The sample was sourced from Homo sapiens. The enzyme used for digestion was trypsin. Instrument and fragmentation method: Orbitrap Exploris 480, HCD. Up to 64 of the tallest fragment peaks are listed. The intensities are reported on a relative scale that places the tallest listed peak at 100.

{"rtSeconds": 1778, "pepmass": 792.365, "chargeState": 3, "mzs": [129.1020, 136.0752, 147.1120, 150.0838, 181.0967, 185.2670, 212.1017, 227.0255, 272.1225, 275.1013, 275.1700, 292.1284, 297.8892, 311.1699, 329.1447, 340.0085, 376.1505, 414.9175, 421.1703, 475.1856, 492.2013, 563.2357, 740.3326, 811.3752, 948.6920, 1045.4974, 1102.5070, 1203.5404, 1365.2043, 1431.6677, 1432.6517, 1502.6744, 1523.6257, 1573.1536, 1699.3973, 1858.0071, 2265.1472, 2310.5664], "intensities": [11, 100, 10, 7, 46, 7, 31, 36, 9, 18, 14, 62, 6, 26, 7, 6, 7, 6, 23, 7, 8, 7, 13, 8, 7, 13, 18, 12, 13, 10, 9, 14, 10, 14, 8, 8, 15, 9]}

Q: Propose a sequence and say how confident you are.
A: YQEAAPNVANNTGPHAASC[+57.0215]FGAK
Assignment confidence: secure
Other possibilities: none close

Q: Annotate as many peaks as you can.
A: 129.1020: y1-H2O | 136.0752: imm. Y | 147.1120: y1 | 212.1017: int. PN | 272.1225: int. EAA | 275.1013: b2-NH3 | 275.1700: y3 | 292.1284: b2 | 311.1699: int. PNV | 329.1447: int. QEA | 421.1703: b3 | 475.1856: b4-NH3 | 492.2013: b4 | 563.2357: b5 | 740.3326: y7 | 811.3752: y8 | 1045.4974: y10 | 1102.5070: y11 | 1203.5404: y12 | 1502.6744: y15

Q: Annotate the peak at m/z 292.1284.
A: The peak at m/z 292.1284 comes from b2, that is, the first 2 residues (YQ), charge 1+.